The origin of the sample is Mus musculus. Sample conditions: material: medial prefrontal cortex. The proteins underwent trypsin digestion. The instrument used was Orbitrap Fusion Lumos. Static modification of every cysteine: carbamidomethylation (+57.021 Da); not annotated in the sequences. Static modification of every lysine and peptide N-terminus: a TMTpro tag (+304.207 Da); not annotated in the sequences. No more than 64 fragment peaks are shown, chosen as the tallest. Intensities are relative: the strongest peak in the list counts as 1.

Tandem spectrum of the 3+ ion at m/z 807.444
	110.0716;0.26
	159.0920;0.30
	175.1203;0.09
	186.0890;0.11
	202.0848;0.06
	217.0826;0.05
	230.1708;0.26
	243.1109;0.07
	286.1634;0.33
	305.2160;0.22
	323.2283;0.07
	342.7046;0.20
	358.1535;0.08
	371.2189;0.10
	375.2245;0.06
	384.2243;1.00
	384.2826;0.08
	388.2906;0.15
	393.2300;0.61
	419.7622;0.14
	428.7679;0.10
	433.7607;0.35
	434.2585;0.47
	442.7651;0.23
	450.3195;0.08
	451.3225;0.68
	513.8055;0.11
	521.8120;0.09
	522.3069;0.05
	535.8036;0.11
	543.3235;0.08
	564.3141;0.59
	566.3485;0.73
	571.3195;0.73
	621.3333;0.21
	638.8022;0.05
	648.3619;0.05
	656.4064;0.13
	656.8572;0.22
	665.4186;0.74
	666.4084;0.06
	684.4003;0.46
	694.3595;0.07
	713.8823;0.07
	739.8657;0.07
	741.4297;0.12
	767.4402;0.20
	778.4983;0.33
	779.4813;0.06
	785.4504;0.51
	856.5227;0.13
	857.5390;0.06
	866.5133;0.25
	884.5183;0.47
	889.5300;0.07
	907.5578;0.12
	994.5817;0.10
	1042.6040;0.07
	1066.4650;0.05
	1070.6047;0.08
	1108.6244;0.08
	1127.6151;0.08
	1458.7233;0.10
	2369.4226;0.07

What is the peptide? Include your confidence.
EHLTVWGNANSEIVDK 0.99

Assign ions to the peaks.
451.3225 -> y(1) +K; 566.3485 -> y(2) +D; 665.4186 -> y(3) +V; 778.4983 -> y(4) +I; 907.5578 -> y(5) +E; 994.5817 -> y(6) +S; 1108.6244 -> y(7) +N; 434.2585 -> b(1) +E; 571.3195 -> b(2) +H; 286.1634 -> b(2)++; 684.4003 -> b(3) +L; 342.7046 -> b(3)++; 785.4504 -> b(4) +T; 393.2300 -> b(4)++; 884.5183 -> b(5) +V; 442.7651 -> b(5)++; 1070.6047 -> b(6) +W; 535.8036 -> b(6)++; 1127.6151 -> b(7) +G; 564.3141 -> b(7)++; 621.3333 -> b(8)++ +N; 656.8572 -> b(9)++ +A; 713.8823 -> b(10)++ +N; 889.5300 -> y(5)-H2O; 767.4402 -> b(4)-H2O; 384.2243 -> b(4)-H2O++; 866.5133 -> b(5)-H2O; 433.7607 -> b(5)-H2O++; 543.3235 -> a(2); 656.4064 -> a(3); 856.5227 -> a(5); 1042.6040 -> a(6); 186.0890 -> internal NA; 202.0848 -> internal NS; 217.0826 -> internal SE; 243.1109 -> internal GNA; 358.1535 -> internal WGN; 110.0716 -> immonium H; 159.0920 -> immonium W; 305.2160 -> intact tag

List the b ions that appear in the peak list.
b1, b2, b3, b4, b5, b6, b7, b8, b9 and b10.

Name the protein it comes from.
Lysophospholipase D GDPD1 (Gdpd1, Q9CRY7), residues 173 to 188.

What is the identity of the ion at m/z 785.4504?
Ion b(4) is the peak at m/z 785.4504: the first 4 residues (EHLT), charge 1+.